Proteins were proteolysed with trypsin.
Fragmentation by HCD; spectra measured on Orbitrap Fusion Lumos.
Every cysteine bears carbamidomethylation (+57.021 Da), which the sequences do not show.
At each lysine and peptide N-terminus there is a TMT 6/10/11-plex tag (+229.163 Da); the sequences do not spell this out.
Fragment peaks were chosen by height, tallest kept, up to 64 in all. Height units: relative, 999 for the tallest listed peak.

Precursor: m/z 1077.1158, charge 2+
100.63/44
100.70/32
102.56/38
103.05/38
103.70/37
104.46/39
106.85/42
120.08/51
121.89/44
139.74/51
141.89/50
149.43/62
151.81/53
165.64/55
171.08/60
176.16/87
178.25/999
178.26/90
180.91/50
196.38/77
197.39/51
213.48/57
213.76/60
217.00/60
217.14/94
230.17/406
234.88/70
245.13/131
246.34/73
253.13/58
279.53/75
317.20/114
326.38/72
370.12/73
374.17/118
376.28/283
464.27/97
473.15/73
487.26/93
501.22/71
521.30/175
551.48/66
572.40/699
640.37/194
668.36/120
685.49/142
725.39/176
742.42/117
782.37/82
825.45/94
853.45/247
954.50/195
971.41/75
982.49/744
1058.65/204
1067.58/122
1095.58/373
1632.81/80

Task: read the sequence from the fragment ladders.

Taking the precursor at m/z 1077.1158 with its charge of 2+, we get a neutral mass of 2152.217 Da.

In the y series, reading runs from the C-terminus and begins at water plus a proton (19.018):
y1 376.28: +357.26 = K(+229.16)
y3 572.40: +196.12 = a mass that would fit P + V
y4 685.49: +113.09 = L/I
y(n) 1058.65: +373.16 = a gap that this step does not resolve
From the final y ion to the whole peptide (MH+): 1094.57 = a gap that this step does not resolve

Reading from the N-terminal end, the b series starts at a proton (1.007):
b1 317.20: +316.19 = S with the terminal +229.16
b2 464.27: +147.07 = F
b3 521.30: +57.03 = G
b4 668.36: +147.06 = F
b5 725.39: +57.03 = G
b6 853.45: +128.06 = Q
b7 982.49: +129.04 = E
b8 1095.58: +113.09 = L/I

From these steps alone: SFGFGQEL[373.16 Da]L[196.12 Da]K. L is written for L/I.

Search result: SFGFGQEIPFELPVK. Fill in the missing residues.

Gap 373.16 -> PFE (373.164)
Gap 196.12 -> PV (196.121)
Its calculated mass is 2152.197 Da, and the precursor gives 2152.217.

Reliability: 0.99
Peak annotations:
  120.08 Imm-F
  217.14 internal PF-CO
  230.17 whole tag
  245.13 internal PF
  317.20 b_1
  374.17 internal PFE
  376.28 y_1
  464.27 b_2
  487.26 internal EIPF
  521.30 b_3
  572.40 y_3
  640.37 a_4
  668.36 b_4
  685.49 y_4
  725.39 b_5
  825.45 a_6
  853.45 b_6
  954.50 a_7
  982.49 b_7
  1058.65 y_7
  1067.58 a_8
  1095.58 b_8